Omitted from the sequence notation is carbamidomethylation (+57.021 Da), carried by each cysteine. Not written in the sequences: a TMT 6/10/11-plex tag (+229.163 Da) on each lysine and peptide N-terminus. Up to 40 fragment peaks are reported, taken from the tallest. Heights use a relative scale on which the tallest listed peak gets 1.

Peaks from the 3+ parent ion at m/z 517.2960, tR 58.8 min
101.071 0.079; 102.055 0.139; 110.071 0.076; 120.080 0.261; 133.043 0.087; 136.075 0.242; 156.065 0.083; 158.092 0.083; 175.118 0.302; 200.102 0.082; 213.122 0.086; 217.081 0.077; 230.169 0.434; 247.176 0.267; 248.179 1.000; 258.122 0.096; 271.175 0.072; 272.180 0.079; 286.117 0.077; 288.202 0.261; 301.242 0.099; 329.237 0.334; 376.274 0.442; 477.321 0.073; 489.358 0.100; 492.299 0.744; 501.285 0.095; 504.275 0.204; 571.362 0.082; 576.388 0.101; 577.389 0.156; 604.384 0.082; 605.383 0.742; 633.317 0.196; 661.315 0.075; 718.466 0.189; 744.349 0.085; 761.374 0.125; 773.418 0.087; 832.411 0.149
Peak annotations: y1 at 175.118, y2 at 288.202, y4 at 504.275, y5 at 633.317, y6 at 761.374, y7 at 832.411, b1 at 329.237, b2 at 492.299, b3 at 605.383, b4 at 718.466, y1-NH3 at 158.092, y2-NH3 at 271.175, y6-NH3 at 744.349, a1 at 301.242, a3 at 577.389, int(AQ) at 200.102, int(ES) at 217.081, Q immonium at 101.071, E immonium at 102.055, Y immonium at 136.075, intact tag at 230.169
Interpretation: VYIIAQESELR [99%]
Elemental formula: C67[13C]4H117N16[15N]O21
Calculated monoisotopic mass: 1548.8714 Da
Precursor error: -3.4 ppm
Cleavages seen: 9 of 10
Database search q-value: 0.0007
Organism: Mus musculus
Observed mass: 1548.866 Da
Residues whose order the peaks leave open: S8-E9

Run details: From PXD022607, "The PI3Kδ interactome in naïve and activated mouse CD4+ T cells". Species sampled: Mus musculus. Recorded for this sample: material: CD4+ T cell blasts; extract: streptavidin affinity purification; mixed: p110δ-AviTag vs control pull-down, unstimulated vs TCR-stimulated. Digestion protease: trypsin. Fragmentation by HCD; spectra measured on Q Exactive Plus.